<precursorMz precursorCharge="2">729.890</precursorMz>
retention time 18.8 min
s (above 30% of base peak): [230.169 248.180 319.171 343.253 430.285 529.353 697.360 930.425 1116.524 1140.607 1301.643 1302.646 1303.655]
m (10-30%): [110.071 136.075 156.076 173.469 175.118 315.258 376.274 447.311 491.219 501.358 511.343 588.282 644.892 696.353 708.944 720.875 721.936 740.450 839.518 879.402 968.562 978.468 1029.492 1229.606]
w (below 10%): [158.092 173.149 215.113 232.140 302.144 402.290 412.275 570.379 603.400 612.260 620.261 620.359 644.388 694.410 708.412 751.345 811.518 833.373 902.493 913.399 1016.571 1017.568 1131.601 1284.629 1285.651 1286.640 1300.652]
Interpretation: [+229.1629]-LSVPNVEGDSGR [0.99]
Backbone bonds with an ion: 10 of 11
Species: Chaetomium thermophilum
Precursor neutral mass: 1457.765 Da
Stretches of unproven order: G8-D9
What each peak is:
- y1-NH3, 158.092
- y1, 175.118
- y2-NH3, 215.113
- whole tag, 230.169
- y2, 232.140
- y3-NH3, 302.144
- a1, 315.258
- y3, 319.171
- b1, 343.253
- a2, 402.290
- b2-H2O, 412.275
- b2, 430.285
- y5, 491.219
- a3, 501.358
- b3-H2O, 511.343
- b3, 529.353
- internal PNVEGD, 612.260
- y6, 620.261
- b5, 740.450
- a6, 811.518
- y8, 833.373
- b6, 839.518
- y9-NH3, 913.399
- y9, 930.425
- b7, 968.562
- y10, 1029.492
- y11, 1116.524
- b9, 1140.607

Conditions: Sample: Thermochaetoides thermophila. The protein sample was treated with trypsin for digestion. Recorded with HCD fragmentation (instrument: Q Exactive Plus).